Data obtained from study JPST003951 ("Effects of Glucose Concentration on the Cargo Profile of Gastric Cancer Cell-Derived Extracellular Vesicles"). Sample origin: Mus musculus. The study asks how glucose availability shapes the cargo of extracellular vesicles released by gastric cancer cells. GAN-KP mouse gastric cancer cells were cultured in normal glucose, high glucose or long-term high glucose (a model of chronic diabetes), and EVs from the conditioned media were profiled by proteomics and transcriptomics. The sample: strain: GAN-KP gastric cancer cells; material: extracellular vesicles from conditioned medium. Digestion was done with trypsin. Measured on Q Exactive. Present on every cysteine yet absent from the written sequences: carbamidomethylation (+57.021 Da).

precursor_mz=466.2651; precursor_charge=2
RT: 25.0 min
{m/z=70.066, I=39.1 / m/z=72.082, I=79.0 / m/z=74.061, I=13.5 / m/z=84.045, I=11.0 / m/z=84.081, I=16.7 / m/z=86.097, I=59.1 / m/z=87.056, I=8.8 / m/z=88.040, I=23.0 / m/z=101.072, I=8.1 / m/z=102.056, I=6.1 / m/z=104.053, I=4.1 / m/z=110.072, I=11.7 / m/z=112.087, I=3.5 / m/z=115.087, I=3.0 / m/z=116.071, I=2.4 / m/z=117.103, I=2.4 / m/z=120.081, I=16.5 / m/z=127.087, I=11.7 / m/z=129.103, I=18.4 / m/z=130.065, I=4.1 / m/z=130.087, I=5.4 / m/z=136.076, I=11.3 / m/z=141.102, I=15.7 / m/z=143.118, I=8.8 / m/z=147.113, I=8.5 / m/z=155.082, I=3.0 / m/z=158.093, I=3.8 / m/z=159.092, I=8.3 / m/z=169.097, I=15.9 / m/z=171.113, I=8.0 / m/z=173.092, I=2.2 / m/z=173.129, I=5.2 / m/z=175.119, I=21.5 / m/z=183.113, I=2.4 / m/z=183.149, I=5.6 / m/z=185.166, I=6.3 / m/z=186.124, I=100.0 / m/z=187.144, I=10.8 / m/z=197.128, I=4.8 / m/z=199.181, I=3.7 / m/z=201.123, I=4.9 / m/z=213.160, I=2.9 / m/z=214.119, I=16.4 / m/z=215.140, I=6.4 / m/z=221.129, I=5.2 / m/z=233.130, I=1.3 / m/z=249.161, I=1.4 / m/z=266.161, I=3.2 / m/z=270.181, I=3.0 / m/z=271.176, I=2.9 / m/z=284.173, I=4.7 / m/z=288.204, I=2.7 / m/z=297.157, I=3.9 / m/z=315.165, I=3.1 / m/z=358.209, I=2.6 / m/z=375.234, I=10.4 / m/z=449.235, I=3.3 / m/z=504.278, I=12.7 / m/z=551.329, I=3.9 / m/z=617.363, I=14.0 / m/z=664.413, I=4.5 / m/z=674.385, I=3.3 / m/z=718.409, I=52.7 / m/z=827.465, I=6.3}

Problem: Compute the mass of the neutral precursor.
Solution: The m/z less the proton mass (1.00728), all multiplied by 2, is 930.516 Da.

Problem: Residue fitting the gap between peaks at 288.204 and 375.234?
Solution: Gap 87.030: serine (S), residue mass 87.032.

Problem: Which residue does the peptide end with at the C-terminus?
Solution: R, arginine.

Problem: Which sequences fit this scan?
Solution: NVTLESLR (prob. 99%)

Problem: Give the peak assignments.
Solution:
- 72.082: immonium V
- 74.061: immonium T
- 84.045: immonium E-H2O
- 86.097: immonium L/I
- 87.056: a1
- 102.056: immonium E
- 112.087: immonium R-NH3
- 158.093: y1-NH3
- 173.129: int. VT-CO
- 175.119: y1
- 183.113: int. VT-H2O
- 186.124: a2
- 187.144: int. TL-CO
- 197.128: int. TL-H2O
- 201.123: int. VT
- 214.119: b2
- 215.140: int. TL
- 271.176: y2-NH3
- 288.204: y2
- 297.157: b3-H2O
- 315.165: b3
- 358.209: y3-NH3
- 375.234: y3
- 504.278: y4
- 617.363: y5
- 718.409: y6

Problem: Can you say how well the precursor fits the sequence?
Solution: Theory gives m/z 466.2640; the error is then +2.4 ppm.